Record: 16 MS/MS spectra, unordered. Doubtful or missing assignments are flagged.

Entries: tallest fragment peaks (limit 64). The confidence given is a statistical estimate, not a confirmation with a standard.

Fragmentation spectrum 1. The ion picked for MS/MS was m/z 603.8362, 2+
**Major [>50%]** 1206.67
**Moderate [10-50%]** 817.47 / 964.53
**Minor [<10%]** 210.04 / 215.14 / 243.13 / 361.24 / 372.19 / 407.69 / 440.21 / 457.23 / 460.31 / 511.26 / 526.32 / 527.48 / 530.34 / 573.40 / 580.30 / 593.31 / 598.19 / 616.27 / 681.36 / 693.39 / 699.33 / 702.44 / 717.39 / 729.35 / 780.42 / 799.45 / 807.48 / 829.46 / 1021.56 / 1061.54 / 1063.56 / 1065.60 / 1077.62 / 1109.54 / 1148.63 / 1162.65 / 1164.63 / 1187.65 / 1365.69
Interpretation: ELFDELVK[hydroxyisobutyryl]K (prob. 85%)
Calculated monoisotopic mass: 1205.6544 Da
Protein match: Adenosine kinase (Adk, P55264)
Residues the ladder does not order: K8-K9
Ion assignments:
215.14	a2
243.13	b2
361.24	y2
372.19	b3-H2O
457.23	internal DELV
460.31	y3
573.40	y4
616.27	b5-H2O
702.44	y5
729.35	b6-H2O
799.45	y6-H2O
817.47	y6
964.53	y7
1077.62	y8

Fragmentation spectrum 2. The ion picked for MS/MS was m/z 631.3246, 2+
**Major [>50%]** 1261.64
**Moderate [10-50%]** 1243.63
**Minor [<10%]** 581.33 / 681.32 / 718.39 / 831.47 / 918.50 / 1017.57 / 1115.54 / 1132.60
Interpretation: EDVSLHGYK[hydroxyisobutyryl]K (prob. 85%)
Calculated monoisotopic mass: 1260.6350 Da
Protein match: Twinfilin-1 (Twf1, Q91YR1)
Residues the ladder does not order: G7-K9
Ion assignments:
581.33	y4
681.32	b6
718.39	y5
831.47	y6
918.50	y7
1017.57	y8
1115.54	b9
1132.60	y9
1261.64	p

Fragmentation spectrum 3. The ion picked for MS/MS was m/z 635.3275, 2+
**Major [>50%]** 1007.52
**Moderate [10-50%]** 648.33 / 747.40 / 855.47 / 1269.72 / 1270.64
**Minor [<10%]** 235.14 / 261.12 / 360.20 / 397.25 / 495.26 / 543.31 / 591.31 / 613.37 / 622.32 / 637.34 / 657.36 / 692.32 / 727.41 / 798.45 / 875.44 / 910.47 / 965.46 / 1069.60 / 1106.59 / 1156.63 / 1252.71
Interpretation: YVPYVGDSK[hydroxyisobutyryl]R (prob. 90%)
Calculated monoisotopic mass: 1268.6401 Da
Protein match: Inositol-3-phosphate synthase 1 (Isyna1, Q9JHU9)
Residues the ladder does not order: D7-R10
Ion assignments:
235.14	a2
261.12	internal PY
360.20	b3
591.31	y4
622.32	b5
648.33	y5
747.40	y6
910.47	y7
1007.52	y8
1106.59	y9

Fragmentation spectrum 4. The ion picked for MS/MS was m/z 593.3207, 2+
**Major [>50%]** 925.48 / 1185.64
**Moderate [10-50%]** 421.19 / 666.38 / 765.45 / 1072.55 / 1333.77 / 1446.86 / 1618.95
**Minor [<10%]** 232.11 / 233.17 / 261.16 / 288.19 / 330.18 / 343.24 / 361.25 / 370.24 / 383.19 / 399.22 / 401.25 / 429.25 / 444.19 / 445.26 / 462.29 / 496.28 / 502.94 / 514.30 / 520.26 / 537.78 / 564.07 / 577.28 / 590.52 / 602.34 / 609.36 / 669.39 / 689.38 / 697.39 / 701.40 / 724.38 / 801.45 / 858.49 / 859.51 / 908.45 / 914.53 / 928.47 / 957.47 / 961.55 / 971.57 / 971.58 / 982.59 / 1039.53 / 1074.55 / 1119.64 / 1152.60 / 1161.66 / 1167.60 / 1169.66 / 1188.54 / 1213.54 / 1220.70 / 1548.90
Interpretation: LFC[Carbamidomethyl]VGFTK[hydroxyisobutyryl]K (prob. 90%)
Calculated monoisotopic mass: 1184.6264 Da
Residues the ladder does not order: none
Ion assignments:
233.17	a2
261.16	b2
343.24	y2-H2O
361.25	y2
421.19	b3
462.29	y3
520.26	b4
577.28	b5
609.36	y4
666.38	y5
765.45	y6
908.45	y7-NH3
925.48	y7
1039.53	b8
1072.55	y8
1185.64	p

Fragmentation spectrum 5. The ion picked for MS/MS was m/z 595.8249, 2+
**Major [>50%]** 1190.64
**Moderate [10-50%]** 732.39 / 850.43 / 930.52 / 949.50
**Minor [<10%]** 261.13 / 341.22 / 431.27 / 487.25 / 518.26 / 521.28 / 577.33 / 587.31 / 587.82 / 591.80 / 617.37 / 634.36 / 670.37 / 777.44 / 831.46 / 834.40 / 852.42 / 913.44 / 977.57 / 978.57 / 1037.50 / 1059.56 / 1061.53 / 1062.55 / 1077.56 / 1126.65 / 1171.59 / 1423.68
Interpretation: IQVSELC[Carbamidomethyl]K[hydroxyisobutyryl]K (prob. 80%); IQVSELC[Carbamidomethyl]KK[hydroxyisobutyryl] (prob. 5%)
Protein match: Golgi apparatus protein 1 (Glg1, Q61543)
Ion assignments (first sequence):
341.22	b3
521.28	y3
587.31	p-NH3++
634.36	y4
670.37	b6
850.43	y6
949.50	y7
1077.56	y8
1190.64	p

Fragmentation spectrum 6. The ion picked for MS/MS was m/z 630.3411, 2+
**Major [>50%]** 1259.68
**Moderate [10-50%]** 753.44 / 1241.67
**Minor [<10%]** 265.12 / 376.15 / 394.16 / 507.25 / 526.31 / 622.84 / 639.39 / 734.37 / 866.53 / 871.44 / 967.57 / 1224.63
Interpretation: EYTINIHK[hydroxyisobutyryl]R (prob. 90%)
Calculated monoisotopic mass: 1258.6670 Da
Protein match: Large ribosomal subunit protein eL31 (Rpl31, P62900)
Residues the ladder does not order: E1-Y2, K8-R9
Ion assignments:
265.12	a2
376.15	b3-H2O
394.16	b3
507.25	b4
526.31	y3
639.39	y4
734.37	b6
753.44	y5
866.53	y6
871.44	b7
967.57	y7
1259.68	p

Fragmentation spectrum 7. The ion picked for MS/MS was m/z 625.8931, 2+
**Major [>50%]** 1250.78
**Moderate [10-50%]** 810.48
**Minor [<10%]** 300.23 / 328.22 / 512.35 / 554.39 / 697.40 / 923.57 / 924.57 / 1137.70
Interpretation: IK[hydroxyisobutyryl]IIAPPERK (prob. 40%)
Ion assignments:
300.23	a2
328.22	b2
512.35	internal K[hydroxyisobutyryl]IIA
554.39	b4
697.40	y6
810.48	y7
923.57	y8
1137.70	y9
1250.78	p

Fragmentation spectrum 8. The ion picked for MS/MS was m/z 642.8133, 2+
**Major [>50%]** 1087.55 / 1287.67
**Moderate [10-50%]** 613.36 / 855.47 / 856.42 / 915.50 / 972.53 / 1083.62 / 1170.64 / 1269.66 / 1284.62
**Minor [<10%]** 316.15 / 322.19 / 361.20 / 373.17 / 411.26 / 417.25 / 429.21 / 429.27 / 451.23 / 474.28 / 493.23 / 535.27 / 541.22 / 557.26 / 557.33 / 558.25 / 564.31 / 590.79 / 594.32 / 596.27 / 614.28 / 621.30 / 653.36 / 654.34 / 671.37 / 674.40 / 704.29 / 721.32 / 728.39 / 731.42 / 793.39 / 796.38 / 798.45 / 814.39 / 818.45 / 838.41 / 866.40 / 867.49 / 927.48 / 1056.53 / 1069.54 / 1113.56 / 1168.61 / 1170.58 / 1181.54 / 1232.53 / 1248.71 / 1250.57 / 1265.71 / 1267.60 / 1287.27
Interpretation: NNK[Lactyl]EYLEFR (prob. 40%)
Ion assignments:
322.19	y2
429.21	b3
451.23	y3
541.22	b4-NH3
558.25	b4
564.31	y4
704.29	b5-NH3
721.32	b5
838.41	y6-H2O
856.42	y6
1056.53	y7
1170.58	y8
1284.62	p

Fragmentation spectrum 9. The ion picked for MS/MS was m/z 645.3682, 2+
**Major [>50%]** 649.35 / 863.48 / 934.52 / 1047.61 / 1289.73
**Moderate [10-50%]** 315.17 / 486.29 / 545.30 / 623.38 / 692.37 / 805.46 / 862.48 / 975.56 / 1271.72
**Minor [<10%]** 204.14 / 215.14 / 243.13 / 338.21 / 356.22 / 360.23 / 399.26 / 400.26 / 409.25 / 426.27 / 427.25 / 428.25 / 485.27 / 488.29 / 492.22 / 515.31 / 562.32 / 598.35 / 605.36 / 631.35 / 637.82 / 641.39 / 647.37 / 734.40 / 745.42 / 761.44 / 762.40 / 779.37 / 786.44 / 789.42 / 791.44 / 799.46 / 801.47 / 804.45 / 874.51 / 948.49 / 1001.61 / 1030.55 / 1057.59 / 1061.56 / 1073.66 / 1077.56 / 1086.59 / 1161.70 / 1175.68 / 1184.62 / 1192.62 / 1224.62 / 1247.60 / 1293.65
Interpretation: GGK[Lactyl]IGLFGGAGVGK (prob. 90%)
Calculated monoisotopic mass: 1288.7139 Da
Protein match: ATP synthase F(1) complex catalytic subunit beta, mitochondrial (Atp5f1b, P56480)
Residues the ladder does not order: G9-A10, G11-V12, G13-K14
Ion assignments:
204.14	y2
315.17	b3
360.23	y4
400.26	a4
428.25	b4
485.27	b5
488.29	y6
545.30	y7
598.35	b6
692.37	y8
745.42	b7
805.46	y9
862.48	y10
975.56	y11
1086.59	b12
1175.68	y12
1289.73	p

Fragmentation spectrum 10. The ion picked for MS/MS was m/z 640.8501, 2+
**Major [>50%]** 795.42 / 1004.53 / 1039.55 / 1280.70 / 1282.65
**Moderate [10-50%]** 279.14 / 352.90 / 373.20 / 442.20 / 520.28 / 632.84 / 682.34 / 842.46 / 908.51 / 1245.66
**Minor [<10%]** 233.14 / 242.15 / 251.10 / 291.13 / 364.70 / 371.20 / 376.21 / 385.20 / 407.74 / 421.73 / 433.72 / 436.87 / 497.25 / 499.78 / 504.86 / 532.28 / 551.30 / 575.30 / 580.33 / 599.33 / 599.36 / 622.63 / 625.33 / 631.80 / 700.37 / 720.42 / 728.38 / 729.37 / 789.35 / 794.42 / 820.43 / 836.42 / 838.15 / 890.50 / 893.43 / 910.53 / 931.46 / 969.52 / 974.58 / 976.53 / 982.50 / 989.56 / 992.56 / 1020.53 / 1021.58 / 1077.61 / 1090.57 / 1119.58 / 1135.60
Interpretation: LQMILK[Carboxymethyl]DYAK (prob. 55%)
Ion assignments:
242.15	b2
373.20	b3
520.28	y8++
532.28	b8++
575.30	y9-H2O++
599.36	b5
682.34	y5
795.42	y6
890.50	y7-H2O
908.51	y7
1039.55	y8
1280.70	p

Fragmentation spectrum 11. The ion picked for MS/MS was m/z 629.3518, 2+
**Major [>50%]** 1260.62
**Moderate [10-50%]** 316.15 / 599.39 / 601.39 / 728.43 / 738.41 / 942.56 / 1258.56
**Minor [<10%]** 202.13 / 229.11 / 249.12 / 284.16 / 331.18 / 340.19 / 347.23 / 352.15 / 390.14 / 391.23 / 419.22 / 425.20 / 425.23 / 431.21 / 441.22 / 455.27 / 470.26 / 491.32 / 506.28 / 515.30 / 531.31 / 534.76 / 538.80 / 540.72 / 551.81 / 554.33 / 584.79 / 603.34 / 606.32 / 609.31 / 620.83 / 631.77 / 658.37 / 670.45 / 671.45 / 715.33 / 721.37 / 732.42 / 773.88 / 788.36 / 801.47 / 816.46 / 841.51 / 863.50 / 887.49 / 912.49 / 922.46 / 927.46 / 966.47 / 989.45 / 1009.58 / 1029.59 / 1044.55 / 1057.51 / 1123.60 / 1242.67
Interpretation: DISTLEPLK[hydroxyisobutyryl]R (prob. 85%)
Calculated monoisotopic mass: 1256.6976 Da
Protein match: Acidic leucine-rich nuclear phosphoprotein 32 family member B (Anp32b, Q9EST5)
Residues the ladder does not order: D1-I2, P7-R10
Ion assignments:
229.11	b2
316.15	b3
431.21	internal STLE
515.30	y8++
599.39	y4
728.43	y5
841.51	y6
942.56	y7
1029.59	y8

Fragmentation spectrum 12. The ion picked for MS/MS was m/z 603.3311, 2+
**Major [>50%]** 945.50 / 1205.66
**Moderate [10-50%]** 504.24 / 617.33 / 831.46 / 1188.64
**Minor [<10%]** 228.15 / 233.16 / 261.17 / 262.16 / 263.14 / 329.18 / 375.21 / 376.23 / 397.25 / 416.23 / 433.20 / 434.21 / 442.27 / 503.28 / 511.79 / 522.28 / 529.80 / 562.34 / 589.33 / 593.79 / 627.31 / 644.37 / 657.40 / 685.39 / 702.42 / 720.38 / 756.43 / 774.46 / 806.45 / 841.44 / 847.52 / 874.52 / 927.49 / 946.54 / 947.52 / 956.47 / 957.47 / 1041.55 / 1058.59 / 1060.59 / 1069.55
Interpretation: FLNK[hydroxyisobutyryl]LAEER (prob. 90%)
Calculated monoisotopic mass: 1204.6452 Da
Protein match: Matrin-3 (Matr3, Q8K310)
Residues the ladder does not order: E7-R9
Ion assignments:
233.16	a2
329.18	internal NK[hydroxyisobutyryl]
416.23	y6++
433.20	y3
504.24	y4
529.80	y8++
589.33	b4
617.33	y5
685.39	b5-NH3
702.42	b5
756.43	b6-NH3
831.46	y6
927.49	y7-H2O
945.50	y7
1058.59	y8
1205.66	p

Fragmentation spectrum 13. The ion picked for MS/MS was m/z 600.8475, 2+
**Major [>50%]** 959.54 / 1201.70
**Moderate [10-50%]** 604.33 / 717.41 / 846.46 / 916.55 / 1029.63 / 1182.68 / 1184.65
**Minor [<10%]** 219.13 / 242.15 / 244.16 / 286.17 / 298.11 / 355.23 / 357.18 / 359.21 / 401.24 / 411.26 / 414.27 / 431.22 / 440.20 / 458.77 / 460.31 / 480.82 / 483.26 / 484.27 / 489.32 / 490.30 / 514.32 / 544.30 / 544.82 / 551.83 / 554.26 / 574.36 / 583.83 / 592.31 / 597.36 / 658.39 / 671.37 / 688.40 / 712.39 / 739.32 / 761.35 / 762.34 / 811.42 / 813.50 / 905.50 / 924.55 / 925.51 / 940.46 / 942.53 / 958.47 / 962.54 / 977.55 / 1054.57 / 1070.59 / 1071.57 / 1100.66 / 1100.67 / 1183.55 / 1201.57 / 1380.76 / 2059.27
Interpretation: LQLEIDQK[hydroxyisobutyryl]K (prob. 80%); LQLEIDQKK[hydroxyisobutyryl] (prob. 10%)
Protein match: Nuclear migration protein nudC (Nudc, O35685)
Ion assignments (first sequence):
242.15	b2
355.23	b3
359.21	y5++
484.27	b4
544.30	y8++
597.36	b5
604.33	y4
712.39	b6
717.41	y5
846.46	y6
959.54	y7
1054.57	b8

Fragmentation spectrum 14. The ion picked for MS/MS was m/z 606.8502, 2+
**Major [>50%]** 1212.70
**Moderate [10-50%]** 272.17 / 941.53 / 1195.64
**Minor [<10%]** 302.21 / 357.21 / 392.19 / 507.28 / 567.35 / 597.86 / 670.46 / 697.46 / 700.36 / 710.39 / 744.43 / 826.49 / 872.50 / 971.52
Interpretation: K[hydroxyisobutyryl]IKAAVEDPR (prob. 20%); KIK[hydroxyisobutyryl]AAVEDPR (prob. 15%)
Ion assignments (first sequence):
272.17	y2
697.46	b6
826.49	b7
941.53	b8
1212.70	p

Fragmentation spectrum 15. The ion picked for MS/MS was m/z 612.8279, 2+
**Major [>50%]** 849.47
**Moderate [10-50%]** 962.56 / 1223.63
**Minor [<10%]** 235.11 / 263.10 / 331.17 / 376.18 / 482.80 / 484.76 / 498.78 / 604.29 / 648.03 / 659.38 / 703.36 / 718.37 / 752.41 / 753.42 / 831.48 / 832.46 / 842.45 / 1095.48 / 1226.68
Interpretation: DFLPK[hydroxyisobutyryl]EYVK (prob. 35%)
Ion assignments:
235.11	a2
263.10	b2
376.18	b3
703.36	internal PK[hydroxyisobutyryl]EYV
752.41	y5
831.48	y6-H2O
832.46	y6-NH3
849.47	y6
962.56	y7

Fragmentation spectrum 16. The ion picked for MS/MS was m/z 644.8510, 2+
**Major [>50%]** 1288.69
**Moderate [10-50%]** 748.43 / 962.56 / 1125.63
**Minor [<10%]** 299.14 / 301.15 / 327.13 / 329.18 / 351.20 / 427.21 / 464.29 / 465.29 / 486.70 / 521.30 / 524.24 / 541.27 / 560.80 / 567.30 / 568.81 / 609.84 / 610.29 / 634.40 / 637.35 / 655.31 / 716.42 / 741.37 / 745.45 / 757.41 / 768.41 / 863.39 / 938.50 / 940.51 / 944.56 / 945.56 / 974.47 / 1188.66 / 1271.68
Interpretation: YYK[hydroxyisobutyryl]NIGLGFK (prob. 90%)
Calculated monoisotopic mass: 1287.6863 Da
Residues the ladder does not order: G8-K10
Ion assignments:
299.14	a2
327.13	b2
329.18	internal K[hydroxyisobutyryl]N
351.20	y3
464.29	y4
521.30	y5
524.24	b3-NH3
541.27	b3
634.40	y6
655.31	b4
748.43	y7
768.41	b5
938.50	b7
945.56	y8-NH3
962.56	y8
1125.63	y9
1288.69	p

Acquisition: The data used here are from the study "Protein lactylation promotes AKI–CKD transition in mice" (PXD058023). Organism(s): Mus musculus. Enzymatic digestion was performed using trypsin. Tandem mass spectra were obtained on timsTOF Pro. Charge deconvolution was applied to those fragments whose charge was readable.